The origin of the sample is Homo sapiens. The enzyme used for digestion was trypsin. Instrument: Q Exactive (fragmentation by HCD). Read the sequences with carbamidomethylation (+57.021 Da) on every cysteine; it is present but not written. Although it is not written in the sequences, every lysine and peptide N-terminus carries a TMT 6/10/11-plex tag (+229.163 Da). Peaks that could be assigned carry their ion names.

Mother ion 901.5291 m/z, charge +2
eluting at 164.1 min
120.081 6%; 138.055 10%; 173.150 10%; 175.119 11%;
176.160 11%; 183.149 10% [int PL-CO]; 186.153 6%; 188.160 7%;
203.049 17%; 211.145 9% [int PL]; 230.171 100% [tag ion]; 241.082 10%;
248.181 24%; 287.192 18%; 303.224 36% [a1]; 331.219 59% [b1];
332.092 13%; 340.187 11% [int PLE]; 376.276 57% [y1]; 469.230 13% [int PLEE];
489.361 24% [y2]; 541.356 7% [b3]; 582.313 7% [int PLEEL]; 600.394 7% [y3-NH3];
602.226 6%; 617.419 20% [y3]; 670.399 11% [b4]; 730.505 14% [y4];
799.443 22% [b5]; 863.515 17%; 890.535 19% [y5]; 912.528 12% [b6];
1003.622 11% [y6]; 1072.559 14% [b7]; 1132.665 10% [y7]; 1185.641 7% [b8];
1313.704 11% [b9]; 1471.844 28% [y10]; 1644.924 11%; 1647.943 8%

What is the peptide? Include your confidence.
TPLEELCLQIK
Confidence: 99%
Alternatives: n/a

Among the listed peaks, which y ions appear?
y1, y2, y3, y4, y5, y6, y7 and y10.

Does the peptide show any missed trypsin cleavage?
No, none.